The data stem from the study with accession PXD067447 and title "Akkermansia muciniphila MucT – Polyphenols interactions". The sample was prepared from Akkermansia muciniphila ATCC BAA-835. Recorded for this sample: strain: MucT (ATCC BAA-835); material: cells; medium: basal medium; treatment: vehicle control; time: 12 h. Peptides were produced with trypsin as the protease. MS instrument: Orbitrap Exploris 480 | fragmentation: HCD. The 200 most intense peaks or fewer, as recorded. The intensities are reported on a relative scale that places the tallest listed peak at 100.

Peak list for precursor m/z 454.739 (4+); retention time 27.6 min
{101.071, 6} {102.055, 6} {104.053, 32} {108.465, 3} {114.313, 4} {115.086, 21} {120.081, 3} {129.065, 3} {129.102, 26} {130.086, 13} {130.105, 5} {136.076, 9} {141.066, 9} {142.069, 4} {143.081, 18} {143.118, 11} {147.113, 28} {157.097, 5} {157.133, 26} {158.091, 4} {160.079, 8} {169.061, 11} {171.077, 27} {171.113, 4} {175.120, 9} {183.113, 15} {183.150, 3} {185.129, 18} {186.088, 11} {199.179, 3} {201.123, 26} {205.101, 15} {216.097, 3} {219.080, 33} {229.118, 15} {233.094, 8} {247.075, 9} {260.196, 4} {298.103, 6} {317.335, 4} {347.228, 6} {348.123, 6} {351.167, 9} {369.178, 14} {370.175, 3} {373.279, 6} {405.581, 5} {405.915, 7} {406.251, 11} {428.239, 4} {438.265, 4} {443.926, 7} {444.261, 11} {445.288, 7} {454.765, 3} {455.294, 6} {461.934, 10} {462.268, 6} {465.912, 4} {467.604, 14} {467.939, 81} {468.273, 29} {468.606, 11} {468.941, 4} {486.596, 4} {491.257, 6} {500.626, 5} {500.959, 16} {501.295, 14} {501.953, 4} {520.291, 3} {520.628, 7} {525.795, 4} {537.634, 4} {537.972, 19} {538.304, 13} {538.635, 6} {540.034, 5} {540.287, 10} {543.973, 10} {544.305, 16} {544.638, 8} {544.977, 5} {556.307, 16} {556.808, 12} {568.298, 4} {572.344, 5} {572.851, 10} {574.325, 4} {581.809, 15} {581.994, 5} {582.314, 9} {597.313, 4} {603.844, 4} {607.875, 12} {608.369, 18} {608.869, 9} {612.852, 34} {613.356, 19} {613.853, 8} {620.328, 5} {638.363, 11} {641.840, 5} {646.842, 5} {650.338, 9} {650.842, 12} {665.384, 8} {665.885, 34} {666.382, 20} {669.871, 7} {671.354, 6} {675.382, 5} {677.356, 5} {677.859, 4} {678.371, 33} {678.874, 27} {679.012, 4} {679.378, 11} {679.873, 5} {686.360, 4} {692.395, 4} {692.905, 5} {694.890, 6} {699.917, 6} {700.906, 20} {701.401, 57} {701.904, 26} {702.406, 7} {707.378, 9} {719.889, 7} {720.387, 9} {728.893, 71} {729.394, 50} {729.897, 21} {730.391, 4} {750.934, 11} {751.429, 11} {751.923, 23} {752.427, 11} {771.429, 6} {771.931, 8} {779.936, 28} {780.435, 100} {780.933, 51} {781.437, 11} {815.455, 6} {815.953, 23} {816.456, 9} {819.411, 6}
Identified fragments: y1 +K = 147.113, y3 +TV = 347.228, y9^2+ = 556.307, y10^2+ +L = 612.852, y11^2+ +M = 678.371, y12^2+ +T = 728.893, b2 +LD = 229.118, y1-H2O = 129.102, y1-NH3 = 130.086, y10-H2O^2+ = 603.844, y12-H2O^2+ = 719.889, y12-NH3^2+ = 720.387, a2 = 201.123, int. DMT = 348.123, imm(M) = 104.053, imm(Y) = 136.076, y1-H2O isotope = 130.105, y9^2+ isotope = 556.808, y10^2+ isotope = 613.356, y10^2+ 2nd isotope = 613.853, y11^2+ isotope = 678.874, y11^2+ 2nd isotope = 679.378, y11^2+ 3rd isotope = 679.873, y12^2+ isotope = 729.394, y12^2+ 2nd isotope = 729.897
Peptide call: LDMTMLTRTDKYTVK
Probability correct: 99%
Other contenders: none
Elemental formula: C78H134N20O25S2
Explained intensity: 26%
Backbone bonds with an ion: 7 of 14
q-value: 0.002
Source protein: beta-galactosidase (Amuc_0824, B2UQC2)
Position in protein: 1116-1130
Organism: Akkermansia muciniphila
Neutral mass: 1814.927 Da